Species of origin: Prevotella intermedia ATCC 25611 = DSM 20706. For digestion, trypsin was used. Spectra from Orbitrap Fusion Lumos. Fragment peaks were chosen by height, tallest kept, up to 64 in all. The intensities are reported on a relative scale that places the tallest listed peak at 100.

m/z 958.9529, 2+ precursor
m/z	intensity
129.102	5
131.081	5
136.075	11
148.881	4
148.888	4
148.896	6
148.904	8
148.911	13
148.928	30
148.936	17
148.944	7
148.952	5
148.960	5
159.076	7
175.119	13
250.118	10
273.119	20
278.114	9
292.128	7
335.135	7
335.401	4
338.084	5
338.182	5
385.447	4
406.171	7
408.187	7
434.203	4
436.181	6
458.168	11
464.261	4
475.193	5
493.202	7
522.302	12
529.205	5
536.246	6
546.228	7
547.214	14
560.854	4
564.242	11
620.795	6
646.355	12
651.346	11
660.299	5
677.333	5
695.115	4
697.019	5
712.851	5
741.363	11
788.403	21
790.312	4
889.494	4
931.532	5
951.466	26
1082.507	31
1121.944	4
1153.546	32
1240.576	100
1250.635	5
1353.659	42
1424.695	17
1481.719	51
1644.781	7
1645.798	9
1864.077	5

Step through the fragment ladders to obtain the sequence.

The uncharged mass of the precursor at m/z 958.9529 (2+) is 1915.891 Da.

y series, read from the C-terminus, beginning at water plus a proton (19.018):
y1 175.119: +156.101 = R
y2 338.182: +163.063 = Y
y4 522.302: +184.120 = possibly A + L/I (order not shown)
y5 651.346: +129.044 = E
y6 788.403: +137.057 = H
y7 951.466: +163.063 = Y
y8 1082.507: +131.041 = M
y9 1153.546: +71.039 = A
y10 1240.576: +87.030 = S
y11 1353.659: +113.083 = L/I
y12 1424.695: +71.036 = A
y13 1481.719: +57.024 = G
y14 1644.781: +163.062 = Y
Spacing between the final y ion and MH+: 272.12 = an unread stretch

b series, N-terminal residue first, counted from a proton (1.007):
b2 159.076: +158.069 = possibly A + S, or G + T (order not shown)
b3 273.119: +114.043 = N
b4 436.181: +163.062 = Y
b5 493.202: +57.021 = G
b6 564.242: +71.040 = A

These steps get as far as [gap 158.069]NYGALSAMYHE[gap 184.120]YR, leaving the gaps open. Leu and Ile weigh the same, so both are written L.

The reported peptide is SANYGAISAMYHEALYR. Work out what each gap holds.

The gap of 158.069 is SA, calculated 158.069.
The gap of 184.120 is AL, calculated 184.121.
Whole peptide: calculated 1915.889 Da, measured 1915.891.

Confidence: near certain, 99%
Fragment assignments: 175.119 (y1), 338.182 (y2), 522.302 (y4), 651.346 (y5), 788.403 (y6), 951.466 (y7), 1082.507 (y8), 1153.546 (y9), 1240.576 (y10), 620.795 (y10++), 1353.659 (y11), 1424.695 (y12), 712.851 (y12++), 1481.719 (y13), 741.363 (y13++), 1644.781 (y14), 159.076 (b2), 273.119 (b3), 436.181 (b4), 493.202 (b5), 564.242 (b6), 475.193 (b5-H2O), 546.228 (b6-H2O), 547.214 (b6-NH3), 660.299 (b7-NH3), 131.081 (a2), 408.187 (a4), 536.246 (a6), 250.118 (int. NY-CO), 278.114 (int. NY), 292.128 (int. YGA), 335.135 (int. NYG), 406.171 (int. ANYG), 136.075 (imm. Y), 1645.798 (y14 isotope)